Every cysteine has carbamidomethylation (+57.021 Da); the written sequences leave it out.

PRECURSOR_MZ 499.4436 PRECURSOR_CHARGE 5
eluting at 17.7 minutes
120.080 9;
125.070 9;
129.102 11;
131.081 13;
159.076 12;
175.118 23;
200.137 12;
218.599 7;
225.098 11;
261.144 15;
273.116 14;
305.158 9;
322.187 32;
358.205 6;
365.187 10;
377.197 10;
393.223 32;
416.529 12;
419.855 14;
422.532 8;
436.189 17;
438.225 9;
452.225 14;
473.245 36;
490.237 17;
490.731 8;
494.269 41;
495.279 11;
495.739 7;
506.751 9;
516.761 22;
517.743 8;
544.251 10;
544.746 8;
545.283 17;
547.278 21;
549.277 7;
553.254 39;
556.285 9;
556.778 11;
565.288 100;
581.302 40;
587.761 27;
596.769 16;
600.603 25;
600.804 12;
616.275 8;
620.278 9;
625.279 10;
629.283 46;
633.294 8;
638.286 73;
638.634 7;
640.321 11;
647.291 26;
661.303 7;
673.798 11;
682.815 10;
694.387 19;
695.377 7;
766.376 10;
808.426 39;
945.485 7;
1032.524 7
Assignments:
| m/z | ion |
|---|---|
| 175.118 | y1 |
| 322.187 | y2 |
| 393.223 | y3 |
| 494.269 | y4 |
| 581.302 | y5 |
| 694.387 | y6 |
| 808.426 | y7 |
| 945.485 | y8 |
| 473.245 | y8++ |
| 1032.524 | y9 |
| 516.761 | y9++ |
| 565.288 | y10++ |
| 377.197 | y10+++ |
| 600.804 | y11++ |
| 159.076 | b2 |
| 273.116 | b3 |
| 766.376 | b7 |
| 452.225 | b8++ |
| 495.739 | b9++ |
| 553.254 | b10++ |
| 596.769 | b11++ |
| 647.291 | b12++ |
| 682.815 | b13++ |
| 600.603 | b17+++ |
| 305.158 | y2-NH3 |
| 556.285 | y10-H2O++ |
| 556.778 | y10-NH3++ |
| 544.251 | b10-H2O++ |
| 544.746 | b10-NH3++ |
| 587.761 | b11-H2O++ |
| 638.286 | b12-H2O++ |
| 673.798 | b13-H2O++ |
| 131.081 | a2 |
| 225.098 | HS internal |
| 436.189 | PSHN internal |
| 549.277 | PSHNL internal |
| 120.080 | immonium F |
Sequence: ASNIKDHHSDSTAPSHNLSTAFR - 0.99
Formula: C104H161N35O37 | Monoisotopic mass: 2492.1793 Da | Error: +0.9 ppm | Intensity explained: 72% | Measured neutral mass: 2492.182 Da | Order not fixed by the main ion series: A1-S2, I4-H7

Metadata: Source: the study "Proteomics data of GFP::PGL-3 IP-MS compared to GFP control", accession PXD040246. The sample originates from Caenorhabditis elegans. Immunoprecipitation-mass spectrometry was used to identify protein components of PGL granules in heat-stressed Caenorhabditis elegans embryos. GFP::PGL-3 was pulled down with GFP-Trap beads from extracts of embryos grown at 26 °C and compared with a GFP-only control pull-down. Sample details: material: embryos; treatment: heat stress (26 °C); extract: GFP-Trap immunoprecipitation. The digest was prepared with trypsin. Recorded with HCD fragmentation (instrument: Orbitrap Exploris 480).